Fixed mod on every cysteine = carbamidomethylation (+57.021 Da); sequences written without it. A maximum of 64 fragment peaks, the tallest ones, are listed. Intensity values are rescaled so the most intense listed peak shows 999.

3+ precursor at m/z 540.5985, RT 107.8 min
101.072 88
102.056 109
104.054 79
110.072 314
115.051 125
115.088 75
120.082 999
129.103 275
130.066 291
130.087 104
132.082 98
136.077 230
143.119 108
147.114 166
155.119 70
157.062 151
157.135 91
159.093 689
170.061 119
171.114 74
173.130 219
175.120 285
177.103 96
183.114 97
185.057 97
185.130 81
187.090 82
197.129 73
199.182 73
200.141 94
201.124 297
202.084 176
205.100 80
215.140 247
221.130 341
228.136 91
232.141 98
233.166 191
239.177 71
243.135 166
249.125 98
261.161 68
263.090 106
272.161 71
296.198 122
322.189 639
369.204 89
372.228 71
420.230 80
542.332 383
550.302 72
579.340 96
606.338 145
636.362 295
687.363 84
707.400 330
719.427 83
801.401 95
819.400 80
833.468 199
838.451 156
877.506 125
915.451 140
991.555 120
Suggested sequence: SNWGFINNHLDFR [99%]
PTMs: none; Elemental formula: C74H102N22O20; Calculated monoisotopic mass: 1618.7641 Da; Error: +5.9 ppm; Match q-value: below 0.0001; Measured neutral mass: 1618.774 Da
Annotated peaks:
- imm(F), 120.082
- imm(W), 159.093
- y2, 322.189
- imm(H), 110.072
- y1, 175.120
- b2, 202.084
- y7, 915.451
- b2-NH3, 185.057
- y6, 801.401
- y5, 687.363
- y4, 550.302

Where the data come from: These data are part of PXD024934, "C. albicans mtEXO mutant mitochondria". This sample is of Candida albicans origin. Sample details: material: isolated mitochondria; extract: FASP trypsin digest. Enzyme used for proteolysis: trypsin. Peptides were fragmented with HCD and the spectra were recorded on LTQ Orbitrap Elite.